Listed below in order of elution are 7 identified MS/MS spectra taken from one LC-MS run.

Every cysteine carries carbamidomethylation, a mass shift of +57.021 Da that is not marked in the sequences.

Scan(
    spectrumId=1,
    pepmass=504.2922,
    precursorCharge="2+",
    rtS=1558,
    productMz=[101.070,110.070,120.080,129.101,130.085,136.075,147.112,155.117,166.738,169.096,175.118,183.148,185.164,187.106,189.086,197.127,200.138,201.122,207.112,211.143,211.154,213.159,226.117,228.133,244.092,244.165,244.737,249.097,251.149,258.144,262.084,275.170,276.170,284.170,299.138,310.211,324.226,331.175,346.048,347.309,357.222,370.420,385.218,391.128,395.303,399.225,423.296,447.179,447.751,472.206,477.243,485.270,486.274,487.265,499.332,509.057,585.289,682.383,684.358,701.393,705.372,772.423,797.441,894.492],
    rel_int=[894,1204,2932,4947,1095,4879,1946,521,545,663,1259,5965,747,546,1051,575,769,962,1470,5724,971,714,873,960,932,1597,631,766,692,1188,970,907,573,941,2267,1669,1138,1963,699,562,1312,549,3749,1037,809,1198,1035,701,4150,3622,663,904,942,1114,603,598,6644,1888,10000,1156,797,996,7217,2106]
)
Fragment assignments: 175.118 [y1 +R], 472.206 [y3 +HC], 585.289 [y4 +I], 684.358 [y5 +V], 797.441 [y6 +I], 399.225 [y6(2+)], 894.492 [y7 +P], 447.751 [y7(2+)], 211.143 [b2 +LP], 324.226 [b3 +I], 423.296 [b4 +V], 183.148 [a2], 395.303 [a4], 185.164 [IV-CO internal], 213.159 [IV internal], 251.149 [IH internal], 310.211 [PIV internal], 110.070 [immonium H]
Sequences that fit:
  LPIVIHCR - 0.99
Share of listed intensity explained: 49%

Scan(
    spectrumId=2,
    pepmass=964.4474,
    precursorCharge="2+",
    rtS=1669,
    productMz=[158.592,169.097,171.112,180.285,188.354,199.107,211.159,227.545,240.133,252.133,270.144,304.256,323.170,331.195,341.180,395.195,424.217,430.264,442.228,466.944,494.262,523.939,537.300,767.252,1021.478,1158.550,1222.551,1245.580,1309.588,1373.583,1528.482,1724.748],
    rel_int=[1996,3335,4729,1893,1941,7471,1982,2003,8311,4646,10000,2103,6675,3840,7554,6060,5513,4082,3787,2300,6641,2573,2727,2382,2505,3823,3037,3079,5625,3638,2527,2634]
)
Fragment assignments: 395.195 [y3 +M[+15.9949]TK], 494.262 [y4 +V], 1373.583 [y12], 199.107 [b2 +TP], 270.144 [b3 +A], 341.180 [b4 +A], 442.228 [b5 +T], 331.195 [y3-CH4SO], 430.264 [y4-CH4SO], 1021.478 [y9-CH4SO], 1222.551 [y11-CH4SO], 1309.588 [y12-CH4SO], 252.133 [b3-H2O], 323.170 [b4-H2O], 424.217 [b5-H2O], 537.300 [b6-H2O], 171.112 [a2], 169.097 [PA internal], 240.133 [PAA internal]
Sequences that fit:
  TPAATISSNDSM[+15.9949]EIVM[+15.9949]TK - 0.90
Share of listed intensity explained: 76%

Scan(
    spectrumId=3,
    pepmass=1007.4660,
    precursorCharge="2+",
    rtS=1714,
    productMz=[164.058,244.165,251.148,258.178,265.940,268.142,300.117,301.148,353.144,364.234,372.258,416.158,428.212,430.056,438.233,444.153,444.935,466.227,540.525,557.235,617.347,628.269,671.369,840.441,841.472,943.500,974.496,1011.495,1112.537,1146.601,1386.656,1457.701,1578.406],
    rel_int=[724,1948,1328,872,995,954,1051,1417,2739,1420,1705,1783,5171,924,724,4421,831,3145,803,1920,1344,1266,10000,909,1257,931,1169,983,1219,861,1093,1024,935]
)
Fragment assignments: 244.165 [y2 +PK], 372.258 [y3 +K], 671.369 [y6 +PSD], 841.472 [y8 +GI], 1386.656 [y12], 1457.701 [y13 +A], 444.153 [b4], 557.235 [b5 +L], 628.269 [b6 +A], 1112.537 [y10-NH3], 416.158 [a4], 300.117 [PSD internal], 428.212 [PSDK internal]
Sequences that fit:
  [-17.0265]-QTACLAQEQCGIPSDKPK - 0.90
Share of listed intensity explained: 59%

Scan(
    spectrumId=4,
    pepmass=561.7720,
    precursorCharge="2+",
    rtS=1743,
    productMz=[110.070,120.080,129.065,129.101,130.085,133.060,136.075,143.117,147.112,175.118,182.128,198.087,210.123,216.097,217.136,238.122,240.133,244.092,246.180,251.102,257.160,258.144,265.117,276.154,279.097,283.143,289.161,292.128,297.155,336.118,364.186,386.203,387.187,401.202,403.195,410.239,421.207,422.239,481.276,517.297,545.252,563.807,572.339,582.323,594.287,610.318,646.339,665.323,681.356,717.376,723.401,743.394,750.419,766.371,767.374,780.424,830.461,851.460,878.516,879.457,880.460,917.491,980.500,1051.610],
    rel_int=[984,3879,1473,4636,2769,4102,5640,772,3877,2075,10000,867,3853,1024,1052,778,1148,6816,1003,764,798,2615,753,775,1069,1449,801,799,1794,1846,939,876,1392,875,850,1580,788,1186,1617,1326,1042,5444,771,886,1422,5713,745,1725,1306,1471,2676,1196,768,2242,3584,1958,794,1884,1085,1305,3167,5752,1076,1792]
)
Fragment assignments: 147.112 [y1 +K], 422.239 [y3 +FQ], 594.287 [y5 +GD], 665.323 [y6 +A], 766.371 [y7 +T], 879.457 [y8 +L], 244.092 [b2 +DQ], 129.101 [y1-H2O], 130.085 [y1-NH3], 257.160 [y2-H2O], 258.144 [y2-NH3], 216.097 [a2], 120.080 [immonium F]
Sequences that fit:
  DQLTAGDFQK - 0.99
Share of listed intensity explained: 26%

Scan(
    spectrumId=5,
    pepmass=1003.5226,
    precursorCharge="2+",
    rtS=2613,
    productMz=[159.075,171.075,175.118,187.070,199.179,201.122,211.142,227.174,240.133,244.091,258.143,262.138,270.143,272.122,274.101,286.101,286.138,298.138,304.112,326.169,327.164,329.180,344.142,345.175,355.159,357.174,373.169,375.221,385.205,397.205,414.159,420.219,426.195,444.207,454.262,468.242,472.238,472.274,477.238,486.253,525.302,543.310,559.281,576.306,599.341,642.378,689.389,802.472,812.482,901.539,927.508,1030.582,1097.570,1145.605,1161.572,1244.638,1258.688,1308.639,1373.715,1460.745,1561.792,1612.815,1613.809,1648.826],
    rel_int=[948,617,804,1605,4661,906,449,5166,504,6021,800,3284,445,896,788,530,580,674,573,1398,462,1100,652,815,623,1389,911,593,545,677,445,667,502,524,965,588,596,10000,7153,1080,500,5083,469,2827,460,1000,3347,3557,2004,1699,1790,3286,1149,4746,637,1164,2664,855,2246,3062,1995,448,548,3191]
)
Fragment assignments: 262.138 [y2 +DK], 375.221 [y3 +L], 472.274 [y4 +P], 543.310 [y5 +A], 642.378 [y6 +V], 812.482 [y8 +GL], 927.508 [y9 +D], 1161.572 [y11 +SM[+15.9949]], 1308.639 [y12 +F], 227.174 [b2 +LI], 599.341 [b6], 454.262 [y4-H2O], 525.302 [y5-H2O], 1097.570 [y11-CH4SO], 1244.638 [y12-CH4SO], 1613.809 [b16-H2O], 199.179 [a2], 272.122 [DGV internal], 274.101 [TDG internal], 286.138 [DGL internal], 326.169 [PLD internal], 373.169 [VTDG internal], 385.205 [DGLV internal], 397.205 [APLD internal]
Sequences that fit:
  LIVTDGVFSM[+15.9949]DGLVAPLDK - 0.99
Share of listed intensity explained: 41%
Probably co-isolated: DAGLSTSDIDEVILVGGSTR, charge 2, m/z 1003.00; its peaks: 175.118 [y1], 187.070 [b2], 244.091 [b3], 357.174 [b4], 420.219 [y4], 444.207 [b5], 477.238 [y5], 576.306 [y6], 689.389 [y7], 802.472 [y8], 901.539 [y9], 1030.582 [y10], 1145.605 [y11], 1258.688 [y12], 1373.715 [y13], 1460.745 [y14], 1561.792 [y15], 1648.826 [y16]

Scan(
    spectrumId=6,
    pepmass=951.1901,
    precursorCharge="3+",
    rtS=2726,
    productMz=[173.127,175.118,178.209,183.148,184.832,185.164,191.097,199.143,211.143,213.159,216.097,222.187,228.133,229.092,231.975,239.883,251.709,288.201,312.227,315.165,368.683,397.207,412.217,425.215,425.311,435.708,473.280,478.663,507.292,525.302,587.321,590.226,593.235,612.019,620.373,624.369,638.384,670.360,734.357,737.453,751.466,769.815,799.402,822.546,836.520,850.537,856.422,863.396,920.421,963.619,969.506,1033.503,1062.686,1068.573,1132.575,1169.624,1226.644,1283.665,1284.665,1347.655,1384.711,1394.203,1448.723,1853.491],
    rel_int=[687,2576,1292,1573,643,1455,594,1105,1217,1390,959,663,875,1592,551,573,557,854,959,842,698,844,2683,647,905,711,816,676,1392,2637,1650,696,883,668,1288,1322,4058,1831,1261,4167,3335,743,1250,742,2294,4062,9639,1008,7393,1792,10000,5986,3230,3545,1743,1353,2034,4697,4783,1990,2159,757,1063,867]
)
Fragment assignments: 175.118 [y1 +R], 288.201 [y2 +I], 473.280 [y4 +NA], 587.321 [y5 +N], 734.357 [y6 +M[+15.9949]], 863.396 [y7 +E], 920.421 [y8 +G], 1033.503 [y9 +L], 1132.575 [y10 +V], 1347.655 [y13 +GGT], 211.143 [b2 +IP], 397.207 [b4 +AD], 525.302 [b5 +K], 638.384 [b6 +I], 751.466 [b7 +L], 850.537 [b8 +V], 1062.686 [b10 +VL], 670.360 [y6-CH4SO], 799.402 [y7-CH4SO], 856.422 [y8-CH4SO], 969.506 [y9-CH4SO], 1068.573 [y10-CH4SO], 1169.624 [y11-CH4SO], 1226.644 [y12-CH4SO], 1283.665 [y13-CH4SO], 1384.711 [y14-CH4SO], 507.292 [b5-H2O], 620.373 [b6-H2O], 183.148 [a2], 216.097 [TGG internal], 312.227 [LVV internal], 315.165 [ADK internal], 412.217 [PADK internal], 425.311 [ILVV internal], 1284.665 [y13-CH4SO+i]
Sequences that fit:
  IPADKILVVLLNNTGGTVLGEM[+15.9949]NNAIR - 0.98
Share of listed intensity explained: 76%

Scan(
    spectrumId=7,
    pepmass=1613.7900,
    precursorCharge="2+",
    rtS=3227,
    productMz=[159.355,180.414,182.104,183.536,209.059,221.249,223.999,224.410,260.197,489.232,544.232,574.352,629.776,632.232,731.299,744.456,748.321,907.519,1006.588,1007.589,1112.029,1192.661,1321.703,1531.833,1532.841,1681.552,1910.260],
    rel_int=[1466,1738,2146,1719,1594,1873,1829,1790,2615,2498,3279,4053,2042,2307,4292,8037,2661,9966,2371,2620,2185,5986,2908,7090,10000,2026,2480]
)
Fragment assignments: 260.197 [y2 +LK], 574.352 [y5 +NSL], 744.456 [y7 +GL], 907.519 [y8 +Y], 1006.588 [y9 +V], 1192.661 [y10 +W], 1321.703 [y11 +E], 1531.833 [y13 +PI], 748.321 [b8], 632.232 [b7-NH3], 731.299 [b8-NH3], 1007.589 [y9+i], 1532.841 [y13+i]
Sequences that fit:
  GFSGEGNVLETM[+15.9949]TENLPIEWVYGLNSLLK - 0.90
Share of listed intensity explained: 69%

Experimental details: The biological material was derived from Flavobacterium johnsoniae UW101. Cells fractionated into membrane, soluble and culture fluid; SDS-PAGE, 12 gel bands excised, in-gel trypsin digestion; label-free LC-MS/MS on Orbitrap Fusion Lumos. Sample details: strain: UW101; material: soluble fraction; extract: SDS-PAGE gel bands, trypsin digest. The proteins had been digested by trypsin. Tandem mass spectra were obtained on Orbitrap Fusion Lumos.